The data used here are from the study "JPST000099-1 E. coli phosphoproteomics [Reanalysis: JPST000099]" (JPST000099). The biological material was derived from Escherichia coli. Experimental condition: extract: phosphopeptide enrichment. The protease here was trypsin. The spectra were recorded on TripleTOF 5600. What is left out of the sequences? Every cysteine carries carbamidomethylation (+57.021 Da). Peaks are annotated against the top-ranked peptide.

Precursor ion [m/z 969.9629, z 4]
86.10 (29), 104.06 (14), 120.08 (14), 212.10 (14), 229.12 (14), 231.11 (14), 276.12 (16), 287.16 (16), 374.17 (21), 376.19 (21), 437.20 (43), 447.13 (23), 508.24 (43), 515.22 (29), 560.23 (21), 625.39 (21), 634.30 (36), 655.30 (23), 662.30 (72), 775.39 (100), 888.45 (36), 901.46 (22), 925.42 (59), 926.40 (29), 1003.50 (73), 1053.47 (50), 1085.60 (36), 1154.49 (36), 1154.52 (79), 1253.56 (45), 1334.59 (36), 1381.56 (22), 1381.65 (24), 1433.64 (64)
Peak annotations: y3 (437.20), y4 (508.24), y8 (925.42), y9 (1053.47), y10 (1154.52), y11 (1253.56), y13 (1381.65), b5 (515.22), b6 (662.30), b7 (775.39), b8 (888.45), b9 (1003.50), b12 (1334.59), b13 (1433.64), NP internal (212.10), LD internal (229.12), imm. L/I (86.10), imm. F (120.08)
Putative IDs:
  [Dimethyl]-SGMNPFLLDSEDVFIDLLTDSGTGAVTQSMQAAMMR (toss-up, 40%)